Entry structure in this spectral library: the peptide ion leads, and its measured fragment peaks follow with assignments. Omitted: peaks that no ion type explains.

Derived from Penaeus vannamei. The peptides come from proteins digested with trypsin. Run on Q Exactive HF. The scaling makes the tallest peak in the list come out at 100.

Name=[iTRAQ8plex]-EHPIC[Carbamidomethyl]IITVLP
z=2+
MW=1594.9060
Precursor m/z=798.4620
- 110.071: 32 = Imm-H
- 211.144: 5 = y2-H2O
- 229.154: 13 = y2
- 434.255: 13 = b1
- 471.243: 80 = b5^2+
- 527.786: 56 = b6^2+
- 543.318: 6 = a2
- 571.312: 32 = b2
- 584.331: 15 = b7^2+
- 625.846: 100 = b8-H2O^2+
- 781.457: 12 = b4
- 941.471: 7 = b5
- 1054.554: 7 = b6
- 1250.681: 7 = b8-H2O
END
ID confidence: confident